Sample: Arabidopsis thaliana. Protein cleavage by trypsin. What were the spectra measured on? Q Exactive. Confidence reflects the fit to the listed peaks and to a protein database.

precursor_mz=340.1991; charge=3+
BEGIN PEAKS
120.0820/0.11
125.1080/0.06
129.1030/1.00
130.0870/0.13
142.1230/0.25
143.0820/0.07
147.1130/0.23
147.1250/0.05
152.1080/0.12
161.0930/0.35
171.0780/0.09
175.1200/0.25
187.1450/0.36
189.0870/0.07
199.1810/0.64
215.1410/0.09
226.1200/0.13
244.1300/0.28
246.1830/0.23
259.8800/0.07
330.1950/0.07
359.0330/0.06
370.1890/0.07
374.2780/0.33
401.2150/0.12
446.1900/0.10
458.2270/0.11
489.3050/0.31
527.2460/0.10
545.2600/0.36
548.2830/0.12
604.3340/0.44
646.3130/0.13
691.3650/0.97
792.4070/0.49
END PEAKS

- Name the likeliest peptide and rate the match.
  ILTSDDKVK - high, 99%

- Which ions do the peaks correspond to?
  * 129.1030 = y1-H2O
* 130.0870 = y1-NH3
* 147.1130 = y1
* 161.0930 = int. TS-CO
* 171.0780 = int. TS-H2O
* 187.1450 = int. LT-CO
* 189.0870 = int. TS
* 199.1810 = a2
* 215.1410 = int. LT
* 244.1300 = int. DK
* 246.1830 = y2
* 374.2780 = y3
* 446.1900 = int. SDDK
* 458.2270 = int. DDKV
* 489.3050 = y4
* 604.3340 = y5
* 691.3650 = y6
* 792.4070 = y7

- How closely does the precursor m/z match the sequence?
  By calculation the m/z is 340.1975, which means an error of +4.7 ppm.

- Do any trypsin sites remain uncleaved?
  The enzyme failed to cut after K7, giving a count of 1.